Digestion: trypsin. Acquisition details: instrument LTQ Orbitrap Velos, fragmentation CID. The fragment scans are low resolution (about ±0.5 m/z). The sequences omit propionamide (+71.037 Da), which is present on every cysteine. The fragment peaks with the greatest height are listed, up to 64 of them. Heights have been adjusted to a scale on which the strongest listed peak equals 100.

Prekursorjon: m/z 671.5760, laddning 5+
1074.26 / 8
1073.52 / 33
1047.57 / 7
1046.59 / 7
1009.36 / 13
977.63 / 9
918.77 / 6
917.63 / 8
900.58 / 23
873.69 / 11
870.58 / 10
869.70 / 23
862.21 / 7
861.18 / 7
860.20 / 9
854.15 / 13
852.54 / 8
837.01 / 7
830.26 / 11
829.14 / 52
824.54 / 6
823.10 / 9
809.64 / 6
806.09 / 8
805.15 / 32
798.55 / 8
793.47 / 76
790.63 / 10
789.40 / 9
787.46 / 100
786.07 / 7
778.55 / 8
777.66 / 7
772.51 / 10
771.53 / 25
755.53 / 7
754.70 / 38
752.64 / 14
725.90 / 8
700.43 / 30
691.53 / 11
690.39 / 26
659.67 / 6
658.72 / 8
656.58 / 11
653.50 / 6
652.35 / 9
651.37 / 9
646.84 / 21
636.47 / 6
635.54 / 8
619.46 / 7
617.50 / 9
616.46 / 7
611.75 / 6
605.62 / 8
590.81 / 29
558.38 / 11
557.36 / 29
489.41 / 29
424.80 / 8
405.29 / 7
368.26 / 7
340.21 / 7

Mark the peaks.
557.36 y5; 656.58 y6 +V; 771.53 y7 +D; 605.62 y11 2+; 754.70 y14 2+ +GLK; 805.15 y15 2+ +T; 869.70 y16 2+ +E; 793.47 y23 3+; 860.20 y25 3+ +AE; 635.54 b7; 777.66 b9 +AA; 424.80 b10 2+ +A; 977.63 b11 +E; 489.41 b11 2+; 752.64 b17 2+; 873.69 b19 2+ +LE; 1009.36 b22 2+ +TGL; 1073.52 b23 2+ +K; 829.14 b26 3+ +PLE; 852.54 y8-H2O; 617.50 b7-H2O; 558.38 y5 iso1; 772.51 y7 iso1

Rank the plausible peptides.
  VKPAAPAAAAEPESAAALETGLKPLEVDVPITVK (prob. 99%)